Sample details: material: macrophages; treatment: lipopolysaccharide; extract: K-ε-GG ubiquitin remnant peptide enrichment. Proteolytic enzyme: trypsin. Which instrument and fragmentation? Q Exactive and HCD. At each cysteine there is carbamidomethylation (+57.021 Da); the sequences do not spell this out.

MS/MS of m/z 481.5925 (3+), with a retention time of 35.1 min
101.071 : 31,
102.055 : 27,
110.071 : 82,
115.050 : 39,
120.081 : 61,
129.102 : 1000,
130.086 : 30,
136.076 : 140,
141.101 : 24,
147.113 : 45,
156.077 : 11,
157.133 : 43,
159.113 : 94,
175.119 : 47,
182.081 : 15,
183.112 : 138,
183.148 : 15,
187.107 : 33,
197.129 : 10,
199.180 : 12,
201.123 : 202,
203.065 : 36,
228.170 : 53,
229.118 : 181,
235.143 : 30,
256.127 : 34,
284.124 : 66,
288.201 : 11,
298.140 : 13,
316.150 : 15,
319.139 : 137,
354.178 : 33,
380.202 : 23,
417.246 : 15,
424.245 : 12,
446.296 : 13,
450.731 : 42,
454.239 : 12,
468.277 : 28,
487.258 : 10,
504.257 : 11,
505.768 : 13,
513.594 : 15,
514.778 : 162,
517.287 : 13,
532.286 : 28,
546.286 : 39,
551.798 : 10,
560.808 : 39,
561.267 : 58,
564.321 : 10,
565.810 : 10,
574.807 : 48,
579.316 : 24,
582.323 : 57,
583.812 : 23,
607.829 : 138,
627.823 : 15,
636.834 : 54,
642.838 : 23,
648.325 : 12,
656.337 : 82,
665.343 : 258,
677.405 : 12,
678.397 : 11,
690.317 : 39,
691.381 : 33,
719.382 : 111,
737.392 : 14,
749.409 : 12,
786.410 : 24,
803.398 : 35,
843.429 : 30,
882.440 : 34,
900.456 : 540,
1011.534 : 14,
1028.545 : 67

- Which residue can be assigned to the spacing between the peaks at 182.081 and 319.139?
  The match is histidine (H): gap 137.058, residue mass 137.059.

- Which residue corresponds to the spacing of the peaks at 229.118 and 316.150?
  They sit 87.032 apart, and that matches serine (S) (residue mass 87.032).

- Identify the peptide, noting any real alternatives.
  LDSVKPLEK[GG]HY
Match confidence: very high
Other possibilities: none close

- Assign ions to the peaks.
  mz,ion
900.456,y6
665.343,y10(2+)
201.123,a2
229.118,b2
514.778,y7(2+)
136.076,imm(Y)
607.829,y9(2+)
319.139,y2
719.382,internal-PLEK[GG]H
159.113,internal-SV-CO
110.071,imm(H)
656.337,y10-H2O(2+)
1028.545,y7
582.323,internal-PLEK[GG]
228.170,internal-VK
450.731,y6(2+)
690.317,y4
203.065,internal-DS
803.398,y5
882.440,y6-H2O
187.107,internal-SV
468.277,internal-KPLE
102.055,imm(E)
380.202,internal-K[GG]H
316.150,b3
182.081,y1
298.140,b3-H2O

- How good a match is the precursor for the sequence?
  Computed m/z 481.5928, giving -0.6 ppm error.

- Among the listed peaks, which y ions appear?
  y1, y2, y4, y5, y6, y7, y9 and y10.

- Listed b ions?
  b2 and b3.

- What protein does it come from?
  Arf-GAP with Rho-GAP domain, ANK repeat and PH domain-containing protein 1 (Arap1, Q4LDD4), residues 729 to 739.